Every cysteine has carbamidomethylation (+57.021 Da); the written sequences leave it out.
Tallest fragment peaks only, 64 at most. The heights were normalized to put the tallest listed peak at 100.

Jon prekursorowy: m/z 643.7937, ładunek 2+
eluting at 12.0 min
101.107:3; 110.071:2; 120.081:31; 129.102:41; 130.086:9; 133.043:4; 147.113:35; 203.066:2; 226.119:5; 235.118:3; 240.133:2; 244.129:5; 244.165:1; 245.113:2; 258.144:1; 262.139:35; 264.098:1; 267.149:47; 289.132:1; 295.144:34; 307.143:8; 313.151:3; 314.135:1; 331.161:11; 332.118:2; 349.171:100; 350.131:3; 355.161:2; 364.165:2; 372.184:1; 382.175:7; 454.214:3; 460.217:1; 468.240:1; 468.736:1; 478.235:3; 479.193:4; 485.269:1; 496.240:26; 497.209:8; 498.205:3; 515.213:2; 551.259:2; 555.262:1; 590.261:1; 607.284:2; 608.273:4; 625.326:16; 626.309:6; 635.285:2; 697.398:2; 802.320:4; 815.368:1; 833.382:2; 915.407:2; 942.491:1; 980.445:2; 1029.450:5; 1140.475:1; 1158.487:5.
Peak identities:
147.113: y1
307.143: y2
454.214: y3
555.262: y4
802.320: y6
915.407: y7
1029.450: y8
1158.487: y9
258.144: b2
372.184: b3
485.269: b4
833.382: b7
980.445: b8
1140.475: b9
129.102: y1-H2O
130.086: y1-NH3
289.132: y2-H2O
240.133: b2-H2O
355.161: b3-NH3
468.240: b4-NH3
815.368: b7-H2O
101.107: a1
635.285: precursor-NH3(2+)
120.081: F immonium
133.043: C(cam) immonium
Candidate peptides:
1. KENLCSTFCK, very strong, 99%
Calculated monoisotopic mass: 1285.5795 Da
Intensity explained: 33%
From protein: Alpha-S2-casein (CSN1S2, P02663)
Protein positions: 47-56
Organism: Bos taurus
Precursor neutral mass: 1285.573 Da
Specificity: one end was not made by the enzyme
Order not fixed by the main ion series: C5-S6

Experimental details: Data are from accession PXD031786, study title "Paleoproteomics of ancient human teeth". Sample from Homo sapiens. Recorded for this sample: material: ancient tooth. The peptides result from digestion with trypsin. Note that the instrument was Orbitrap Exploris 480.